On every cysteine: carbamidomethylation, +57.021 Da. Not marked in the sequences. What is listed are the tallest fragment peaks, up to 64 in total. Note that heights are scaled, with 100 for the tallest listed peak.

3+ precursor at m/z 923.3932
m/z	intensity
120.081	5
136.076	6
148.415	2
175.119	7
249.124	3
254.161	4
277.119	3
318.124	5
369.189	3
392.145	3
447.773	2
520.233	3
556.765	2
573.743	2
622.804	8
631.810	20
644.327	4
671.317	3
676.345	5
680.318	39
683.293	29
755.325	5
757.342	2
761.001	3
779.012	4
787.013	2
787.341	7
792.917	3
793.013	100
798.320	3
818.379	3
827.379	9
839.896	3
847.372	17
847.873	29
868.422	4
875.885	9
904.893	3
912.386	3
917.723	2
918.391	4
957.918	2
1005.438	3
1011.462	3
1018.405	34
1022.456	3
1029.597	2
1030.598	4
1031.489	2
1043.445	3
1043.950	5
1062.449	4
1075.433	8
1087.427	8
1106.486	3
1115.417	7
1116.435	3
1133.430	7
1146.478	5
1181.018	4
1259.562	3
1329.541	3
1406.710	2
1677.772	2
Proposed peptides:
- FEDPRDAEDAIYGRN[Deamidated]GYDYGQCR (confidence 99%)
Mass error: +0.3 ppm
Share of listed intensity explained: 65%
Source protein: Serine/arginine-rich splicing factor 9 (SRSF9, Q13242)
Location: 59-81
Taxon: Homo sapiens
Identified fragments: Imm-F 120.081 | Imm-Y 136.076 | y(1) 175.119 | a(2) 249.124 | b(2) 277.119 | y(2)-NH3 318.124 | int(DPR) 369.189 | b(3) 392.145 | y(4) 520.233 | b(10)++ 573.743 | y(5) 683.293 | y(12)++ 755.325 | y(20)+++ 793.013 | y(6) 798.320 | b(14)++ 818.379 | y(14)++ 847.372 | y(14)++ iso1 847.873 | b(15)++ 875.885 | y(15)++ 904.893 | p-NH3+++ 917.723 | y(8) 1018.405 | b(18)++ 1043.445 | b(18)++ iso1 1043.950 | y(18)++ 1062.449 | b(9) 1075.433 | y(9)-H2O 1115.417 | y(9) 1133.430 | b(10) 1146.478 | b(11) 1259.562 | y(11)-NH3 1329.541

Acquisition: The material is from Homo sapiens. Recorded for this sample: clinical group: histologically normal; time: fetal; material: ovary; extract: basic reversed-phase peptide fractionation; method: basic reversed-phase fractionation, LTQ Orbitrap Elite; fraction: 15. The proteins underwent trypsin digestion. For these spectra the fragmentation method was HCD.